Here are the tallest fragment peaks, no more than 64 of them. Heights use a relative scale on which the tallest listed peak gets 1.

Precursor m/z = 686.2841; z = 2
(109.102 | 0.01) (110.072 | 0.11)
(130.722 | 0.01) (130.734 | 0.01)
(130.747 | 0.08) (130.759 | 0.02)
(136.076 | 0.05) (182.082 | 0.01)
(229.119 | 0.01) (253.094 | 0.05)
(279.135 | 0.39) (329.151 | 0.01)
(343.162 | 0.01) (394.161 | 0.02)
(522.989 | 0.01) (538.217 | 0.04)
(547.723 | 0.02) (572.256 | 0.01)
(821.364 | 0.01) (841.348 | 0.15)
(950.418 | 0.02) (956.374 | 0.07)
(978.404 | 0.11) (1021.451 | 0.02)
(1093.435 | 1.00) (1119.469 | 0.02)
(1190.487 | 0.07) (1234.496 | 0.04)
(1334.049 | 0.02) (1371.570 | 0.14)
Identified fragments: b9 at 1093.435, y2 at 279.135, b8 at 978.404, immonium H at 110.072, b10 at 1190.487, immonium Y at 136.076, b2 at 253.094, y10 at 1234.496, b9-H2O^2 at 538.217, a8 at 950.418, y9 at 1119.469, y3 at 394.161, y1 at 182.082, b4 at 572.256
Sequence: HDYRGGYEDPY (0.99)
Mods: none
Precursor error: +0.7 ppm
Share of listed intensity explained: 76%
Taxon: Homo sapiens
Observed mass: 1370.554 Da

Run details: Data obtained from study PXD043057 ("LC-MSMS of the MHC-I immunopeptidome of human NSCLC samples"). This sample is of Homo sapiens origin. Sample details: material: lung tumor tissue; clinical group: non-small cell lung carcinoma; extract: MHC class I immunoprecipitation (W6/32), eluted peptides. Take into account that no protease digestion was applied to these peptides. Instrument for these spectra: orbitrap.